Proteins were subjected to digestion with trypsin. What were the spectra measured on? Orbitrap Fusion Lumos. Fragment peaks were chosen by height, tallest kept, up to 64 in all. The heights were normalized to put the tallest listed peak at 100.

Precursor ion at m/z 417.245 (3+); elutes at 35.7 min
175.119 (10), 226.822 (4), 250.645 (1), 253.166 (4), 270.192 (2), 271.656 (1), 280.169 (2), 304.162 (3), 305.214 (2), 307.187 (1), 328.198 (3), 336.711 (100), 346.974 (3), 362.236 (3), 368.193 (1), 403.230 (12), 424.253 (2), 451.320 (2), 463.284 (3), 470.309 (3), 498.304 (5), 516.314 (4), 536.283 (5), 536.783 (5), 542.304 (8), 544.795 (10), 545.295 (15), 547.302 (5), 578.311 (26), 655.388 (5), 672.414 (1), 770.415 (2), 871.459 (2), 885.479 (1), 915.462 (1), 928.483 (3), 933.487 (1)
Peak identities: 175.119 y1 +R; 304.162 y2 +E; 403.230 y3 +V; 280.169 y4^2 +R; 672.414 y5 +L; 336.711 y5^2; 362.236 b1 +(+304.21)-G; 463.284 b2 +T; 578.311 b3 +D; 424.253 b5^2 +LR; 542.304 y4-17; 271.656 y4-17^2; 655.388 y5-17; 328.198 y5-17^2; 770.415 y6-17; 871.459 y7-17; 270.192 LR internal; 498.304 LRVE internal; 305.214 whole tag
Top candidate: (+304.21)-GTDLRVER
Certainty: high, 99%
Explained intensity: 74%; Backbone bonds with an ion: 7 of 7; Precursor neutral mass: 1248.713 Da; Stretches of unproven order: none